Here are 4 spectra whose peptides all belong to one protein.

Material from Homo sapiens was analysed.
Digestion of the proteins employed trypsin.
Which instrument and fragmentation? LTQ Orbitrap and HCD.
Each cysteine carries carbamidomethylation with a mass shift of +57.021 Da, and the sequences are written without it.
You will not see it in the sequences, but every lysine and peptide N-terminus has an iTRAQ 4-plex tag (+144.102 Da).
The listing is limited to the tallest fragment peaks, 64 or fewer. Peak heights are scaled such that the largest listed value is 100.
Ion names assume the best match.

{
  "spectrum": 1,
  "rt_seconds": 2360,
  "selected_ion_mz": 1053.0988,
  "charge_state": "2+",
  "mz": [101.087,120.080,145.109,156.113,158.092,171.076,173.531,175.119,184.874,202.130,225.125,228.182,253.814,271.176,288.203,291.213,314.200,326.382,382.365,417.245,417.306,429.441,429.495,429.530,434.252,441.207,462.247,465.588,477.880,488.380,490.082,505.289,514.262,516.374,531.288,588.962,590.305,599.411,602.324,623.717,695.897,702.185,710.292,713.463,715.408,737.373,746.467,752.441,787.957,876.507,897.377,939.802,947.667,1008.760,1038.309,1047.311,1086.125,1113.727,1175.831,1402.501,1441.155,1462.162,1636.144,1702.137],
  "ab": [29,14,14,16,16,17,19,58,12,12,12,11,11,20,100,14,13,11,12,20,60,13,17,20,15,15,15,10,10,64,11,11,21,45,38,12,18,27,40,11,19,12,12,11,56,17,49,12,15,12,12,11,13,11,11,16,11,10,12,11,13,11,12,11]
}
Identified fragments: 145.109 -> intact tag, 158.092 -> y1-NH3, 175.119 -> y1, 271.176 -> y2-NH3, 288.203 -> y2, 417.245 -> y3, 417.306 -> b1, 488.380 -> a2, 514.262 -> y4-NH3, 516.374 -> b2, 531.288 -> y4, 599.411 -> b3-H2O, 602.324 -> y5, 695.897 -> b8++, 715.408 -> y6, 746.467 -> b4, 752.441 -> b9++, 787.957 -> b10++
Candidate: KVTEENKELANELR (confidence 0.99)

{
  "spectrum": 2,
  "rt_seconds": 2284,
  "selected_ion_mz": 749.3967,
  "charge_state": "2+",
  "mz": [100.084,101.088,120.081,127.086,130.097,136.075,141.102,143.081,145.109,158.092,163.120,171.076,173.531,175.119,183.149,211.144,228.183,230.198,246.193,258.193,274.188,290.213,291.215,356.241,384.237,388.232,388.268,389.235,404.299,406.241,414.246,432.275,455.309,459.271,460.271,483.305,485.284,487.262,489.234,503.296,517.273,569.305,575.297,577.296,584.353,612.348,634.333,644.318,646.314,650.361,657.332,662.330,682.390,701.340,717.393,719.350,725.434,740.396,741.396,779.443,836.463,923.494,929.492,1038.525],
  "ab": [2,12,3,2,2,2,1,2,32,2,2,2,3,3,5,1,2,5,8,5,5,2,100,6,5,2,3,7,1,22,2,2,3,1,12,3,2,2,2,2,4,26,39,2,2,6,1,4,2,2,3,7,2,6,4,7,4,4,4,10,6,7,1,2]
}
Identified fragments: 136.075 -> imm. Y, 145.109 -> intact tag, 183.149 -> int PI-CO, 211.144 -> int PI, 230.198 -> a1, 258.193 -> b1, 274.188 -> y1-NH3, 291.215 -> y1, 388.232 -> y2-H2O, 389.235 -> b2, 406.241 -> y2, 432.275 -> a3, 460.271 -> b3, 489.234 -> int PIYD, 569.305 -> y3, 575.297 -> b4, 634.333 -> a5, 644.318 -> b5-H2O, 662.330 -> b5, 682.390 -> y4, 701.340 -> b6-H2O, 719.350 -> b6, 740.396 -> prec-H2O++, 779.443 -> y5, 836.463 -> y6, 923.494 -> y7, 929.492 -> b8, 1038.525 -> y8
Candidate: IMADSGPIYDK (confidence 0.99)

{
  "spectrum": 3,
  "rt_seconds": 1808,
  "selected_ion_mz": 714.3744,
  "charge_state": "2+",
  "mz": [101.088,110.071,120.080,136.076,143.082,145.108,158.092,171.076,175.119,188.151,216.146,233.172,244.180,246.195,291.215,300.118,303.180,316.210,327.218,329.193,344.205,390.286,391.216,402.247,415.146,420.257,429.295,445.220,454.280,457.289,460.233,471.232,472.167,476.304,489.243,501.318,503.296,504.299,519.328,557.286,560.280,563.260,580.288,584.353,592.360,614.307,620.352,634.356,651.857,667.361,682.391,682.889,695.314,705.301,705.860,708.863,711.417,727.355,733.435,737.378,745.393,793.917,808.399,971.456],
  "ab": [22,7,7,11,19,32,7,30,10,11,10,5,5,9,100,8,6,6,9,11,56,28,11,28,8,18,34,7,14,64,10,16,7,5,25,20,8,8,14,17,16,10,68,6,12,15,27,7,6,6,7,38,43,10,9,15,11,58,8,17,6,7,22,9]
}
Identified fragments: 136.076 -> imm. Y, 145.108 -> intact tag, 188.151 -> a1, 216.146 -> b1, 291.215 -> y1, 316.210 -> a2, 344.205 -> b2, 402.247 -> y2-H2O, 420.257 -> y2, 429.295 -> a3, 457.289 -> b3, 563.260 -> y3-NH3, 580.288 -> y3, 592.360 -> a4, 620.352 -> b4, 695.314 -> y4, 705.860 -> prec-NH3++, 733.435 -> b5, 808.399 -> y5, 971.456 -> y6
Candidate: AQLYIDCEK (confidence 0.99)

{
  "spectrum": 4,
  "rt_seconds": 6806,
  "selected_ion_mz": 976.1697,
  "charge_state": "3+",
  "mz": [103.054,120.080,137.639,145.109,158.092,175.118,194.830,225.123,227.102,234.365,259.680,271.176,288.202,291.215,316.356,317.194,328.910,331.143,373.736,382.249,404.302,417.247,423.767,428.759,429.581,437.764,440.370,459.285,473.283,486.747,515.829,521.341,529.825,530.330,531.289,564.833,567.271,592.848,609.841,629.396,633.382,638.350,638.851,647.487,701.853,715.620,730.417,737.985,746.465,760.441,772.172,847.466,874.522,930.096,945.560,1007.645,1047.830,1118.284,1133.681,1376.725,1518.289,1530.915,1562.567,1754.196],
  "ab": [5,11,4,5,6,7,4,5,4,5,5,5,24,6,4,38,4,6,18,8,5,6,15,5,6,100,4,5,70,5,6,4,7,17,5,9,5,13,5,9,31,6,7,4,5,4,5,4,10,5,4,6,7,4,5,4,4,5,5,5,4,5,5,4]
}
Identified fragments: 145.109 -> intact tag, 158.092 -> y1-NH3, 175.118 -> y1, 259.680 -> b2++, 271.176 -> y2-NH3, 288.202 -> y2, 317.194 -> b3++, 331.143 -> int ICG, 373.736 -> b4++, 417.247 -> y3, 428.759 -> b5-H2O++, 437.764 -> b5++, 473.283 -> b6++, 529.825 -> b7++, 530.330 -> y4, 609.841 -> b8++, 629.396 -> y5, 633.382 -> b3, 638.350 -> b9++, 638.851 -> b9++ M+1, 746.465 -> b4, 760.441 -> y6, 847.466 -> y7, 874.522 -> b5, 945.560 -> b6
Candidate: TKDLQAICGISCDELSSMVLELR (confidence 0.99)

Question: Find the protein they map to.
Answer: Thrombospondin-1 (THBS1, P07996).

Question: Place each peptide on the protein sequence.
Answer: AQLYIDCEK (165-173), TKDLQAICGISCDELSSMVLELR (263-285), KVTEENKELANELR (300-313), IMADSGPIYDK (1131-1141).

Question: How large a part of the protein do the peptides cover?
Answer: Coverage = 57/1170 residues = 5%.